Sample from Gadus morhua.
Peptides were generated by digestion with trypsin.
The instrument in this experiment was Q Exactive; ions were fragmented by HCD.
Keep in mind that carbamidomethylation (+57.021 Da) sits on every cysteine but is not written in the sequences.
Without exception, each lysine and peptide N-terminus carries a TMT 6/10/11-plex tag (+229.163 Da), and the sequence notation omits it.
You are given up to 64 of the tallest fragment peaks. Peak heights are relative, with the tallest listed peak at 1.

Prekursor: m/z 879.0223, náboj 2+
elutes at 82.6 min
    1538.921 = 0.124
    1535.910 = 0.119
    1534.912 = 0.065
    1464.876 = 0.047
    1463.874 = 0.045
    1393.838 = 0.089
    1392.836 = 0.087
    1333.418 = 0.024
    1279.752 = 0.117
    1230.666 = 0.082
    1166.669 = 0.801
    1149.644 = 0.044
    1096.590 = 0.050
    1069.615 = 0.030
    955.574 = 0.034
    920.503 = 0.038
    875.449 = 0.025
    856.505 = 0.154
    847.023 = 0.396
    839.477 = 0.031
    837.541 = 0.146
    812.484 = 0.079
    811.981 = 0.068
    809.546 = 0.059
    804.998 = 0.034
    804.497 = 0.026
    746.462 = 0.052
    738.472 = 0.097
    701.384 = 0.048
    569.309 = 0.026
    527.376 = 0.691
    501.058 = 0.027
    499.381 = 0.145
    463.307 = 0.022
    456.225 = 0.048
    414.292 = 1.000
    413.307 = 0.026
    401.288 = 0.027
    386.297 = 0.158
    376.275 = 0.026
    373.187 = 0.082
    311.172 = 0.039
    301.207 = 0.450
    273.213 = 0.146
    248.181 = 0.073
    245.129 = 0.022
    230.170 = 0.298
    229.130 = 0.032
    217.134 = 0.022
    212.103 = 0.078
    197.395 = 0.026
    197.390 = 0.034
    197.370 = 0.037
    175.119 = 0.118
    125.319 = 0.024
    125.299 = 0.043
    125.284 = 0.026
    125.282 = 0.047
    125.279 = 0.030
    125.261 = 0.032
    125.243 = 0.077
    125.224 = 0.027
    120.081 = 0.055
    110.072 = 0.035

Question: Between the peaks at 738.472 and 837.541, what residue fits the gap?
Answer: Peak-to-peak difference 99.069; matches valine (V), residue mass 99.068.

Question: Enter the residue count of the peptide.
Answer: The peptide has 13 residues.

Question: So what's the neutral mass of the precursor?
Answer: 1756.030 Da, found by subtracting 1.00728 from the m/z and multiplying the difference by 2.

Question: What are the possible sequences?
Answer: {"ALIPNVPFQM(ox)LLR": "99%"}

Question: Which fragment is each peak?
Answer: 414.29: b2, 1166.67: y10-CH4SO, 527.38: b3, 301.21: b1, 847.02: precursor-CH4SO++, 230.17: whole tag, 386.30: a2, 856.51: y7-CH4SO, 273.21: a1, 837.54: b6, 499.38: a3, 175.12: y1, 1279.75: y11-CH4SO, 738.47: b5, 1393.84: y12-CH4SO isotope, 1392.84: y12-CH4SO, 373.19: PFQ internal, 1230.67: y10, 212.10: PN internal, 809.55: a6, 120.08: imm. F, 311.17: PNV internal, 920.50: y7, 955.57: y8-CH4SO, 1069.62: y9-CH4SO, 401.29: y3, 217.13: PF-CO internal, 245.13: PF internal

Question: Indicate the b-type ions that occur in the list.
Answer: b1, b2, b3, b5 and b6.

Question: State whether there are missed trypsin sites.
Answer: No missed cleavages.

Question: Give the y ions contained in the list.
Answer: y1, y3, y7 and y10.